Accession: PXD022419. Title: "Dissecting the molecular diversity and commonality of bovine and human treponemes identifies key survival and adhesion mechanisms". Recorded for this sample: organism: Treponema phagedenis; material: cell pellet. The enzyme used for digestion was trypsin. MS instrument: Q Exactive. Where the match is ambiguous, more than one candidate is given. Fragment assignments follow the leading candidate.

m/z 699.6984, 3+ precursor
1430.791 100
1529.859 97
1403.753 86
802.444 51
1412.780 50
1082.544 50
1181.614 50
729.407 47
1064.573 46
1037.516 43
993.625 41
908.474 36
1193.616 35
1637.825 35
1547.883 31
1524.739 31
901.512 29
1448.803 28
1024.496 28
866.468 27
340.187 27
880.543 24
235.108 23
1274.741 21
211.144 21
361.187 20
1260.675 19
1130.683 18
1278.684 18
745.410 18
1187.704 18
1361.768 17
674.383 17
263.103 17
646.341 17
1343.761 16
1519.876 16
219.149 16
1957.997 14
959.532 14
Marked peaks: 729.407 is y6 | 866.468 is y7 | 1082.544 is y9 | 1181.614 is y10 | 1524.739 is y13 | 1637.825 is y14 | 361.187 is b3 | 219.149 is a2
Likeliest peptide: VFNVLDEVVSEHPVMLNR - 0.90
PTMs: none
Calculated monoisotopic mass: 2096.0725 Da
Precursor error: +0.4 ppm
Explained intensity: 21%
Backbone bonds with an ion: 7 of 17
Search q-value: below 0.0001
From protein: DNA-directed RNA polymerase subunit beta' (rpoC, A0AAE6M8H3)
Measured neutral mass: 2096.073 Da
Residues the ladder does not order: V1-N3, D6-V8, S10-E11, P13-R18